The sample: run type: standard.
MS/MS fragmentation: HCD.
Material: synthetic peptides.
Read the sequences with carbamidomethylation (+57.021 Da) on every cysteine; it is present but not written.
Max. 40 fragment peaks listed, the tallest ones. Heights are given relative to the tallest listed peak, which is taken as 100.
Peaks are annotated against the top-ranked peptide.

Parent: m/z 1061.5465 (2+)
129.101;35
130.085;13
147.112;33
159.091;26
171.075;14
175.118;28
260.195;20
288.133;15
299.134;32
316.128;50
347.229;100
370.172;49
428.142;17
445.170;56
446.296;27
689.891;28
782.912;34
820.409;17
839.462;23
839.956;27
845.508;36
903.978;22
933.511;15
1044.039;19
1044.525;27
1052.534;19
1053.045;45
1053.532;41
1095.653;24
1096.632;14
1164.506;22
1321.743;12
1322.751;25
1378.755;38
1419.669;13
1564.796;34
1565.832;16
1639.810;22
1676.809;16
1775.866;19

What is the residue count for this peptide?
19 amino acid residues.

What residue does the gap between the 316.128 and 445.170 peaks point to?
Here the gap is 129.042, a match for glutamate (E) with its residue mass of 129.043.

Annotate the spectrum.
{"y1 +K": 147.112, "y2 +L": 260.195, "y3 +S": 347.229, "y4 +V": 446.296, "y8": 845.508, "y10 +HL": 1095.653, "y12 +PE": 1321.743, "y13 +G": 1378.755, "y13^2+": 689.891, "y15^2+ +GE": 782.912, "y16^2+ +L": 839.462, "y17^2+ +E": 903.978, "b2 +WE": 316.128, "b3 +E": 445.170, "b10": 1164.506, "b15": 1676.809, "b16 +V": 1775.866, "y1-18": 129.101, "y1-17": 130.085, "a2": 288.133, "p-18^2+": 1052.534, "p-17^2+": 1053.045, "immonium W": 159.091}

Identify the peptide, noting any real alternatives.
WEELGEGPEHLTGQLVSLK
Confidence: 0.99

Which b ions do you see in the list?
b2, b3, b10, b15 and b16.

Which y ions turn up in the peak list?
y1, y2, y3, y4, y8, y10, y12, y13, y15, y16 and y17.